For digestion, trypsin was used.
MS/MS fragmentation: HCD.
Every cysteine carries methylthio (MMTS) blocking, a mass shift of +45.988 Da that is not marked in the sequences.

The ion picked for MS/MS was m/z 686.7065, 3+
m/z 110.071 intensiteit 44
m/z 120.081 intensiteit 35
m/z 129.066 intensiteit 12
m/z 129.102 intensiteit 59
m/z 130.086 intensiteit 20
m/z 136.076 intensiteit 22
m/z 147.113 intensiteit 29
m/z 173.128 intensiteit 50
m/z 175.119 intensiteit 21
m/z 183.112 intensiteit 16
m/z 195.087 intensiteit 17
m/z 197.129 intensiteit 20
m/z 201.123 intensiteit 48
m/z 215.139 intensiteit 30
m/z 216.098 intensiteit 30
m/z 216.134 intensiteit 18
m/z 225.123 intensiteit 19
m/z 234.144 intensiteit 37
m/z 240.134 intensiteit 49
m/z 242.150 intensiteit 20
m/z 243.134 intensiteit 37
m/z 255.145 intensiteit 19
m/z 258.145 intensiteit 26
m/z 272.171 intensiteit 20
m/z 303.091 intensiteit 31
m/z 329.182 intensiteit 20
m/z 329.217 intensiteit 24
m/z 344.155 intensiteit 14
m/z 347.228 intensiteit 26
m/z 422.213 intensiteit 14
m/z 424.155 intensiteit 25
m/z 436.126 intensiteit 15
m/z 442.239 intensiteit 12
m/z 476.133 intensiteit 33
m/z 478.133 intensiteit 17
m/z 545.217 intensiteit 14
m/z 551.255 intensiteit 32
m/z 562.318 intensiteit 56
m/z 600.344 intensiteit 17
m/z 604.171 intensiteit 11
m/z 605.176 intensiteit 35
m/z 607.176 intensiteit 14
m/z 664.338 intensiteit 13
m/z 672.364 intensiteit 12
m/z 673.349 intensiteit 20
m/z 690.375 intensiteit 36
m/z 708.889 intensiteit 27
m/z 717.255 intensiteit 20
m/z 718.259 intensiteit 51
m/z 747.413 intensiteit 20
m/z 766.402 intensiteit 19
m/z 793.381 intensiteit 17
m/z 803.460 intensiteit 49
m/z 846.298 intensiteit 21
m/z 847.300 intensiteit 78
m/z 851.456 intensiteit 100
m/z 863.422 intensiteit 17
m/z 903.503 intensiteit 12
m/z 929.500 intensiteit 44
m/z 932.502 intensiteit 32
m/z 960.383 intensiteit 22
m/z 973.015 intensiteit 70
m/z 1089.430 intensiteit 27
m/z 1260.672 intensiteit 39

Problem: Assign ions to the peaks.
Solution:
851.46: y15++
973.02: y18++
173.13: a2
240.13: b3-H2O
201.12: b2
929.50: y17++
1260.67: y11
120.08: immonium F
708.89: y12++
258.15: b3
136.08: immonium Y
175.12: y1
747.41: y6
272.17: y2
329.18: int TIN
766.40: y13++
255.15: y2-NH3
600.34: y5
183.11: b2-H2O
442.24: int GIDR
903.50: y8

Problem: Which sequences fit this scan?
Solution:
#1 ISGVGIDRPPYGVFTINPR, probability 99%

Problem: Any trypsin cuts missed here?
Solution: None present.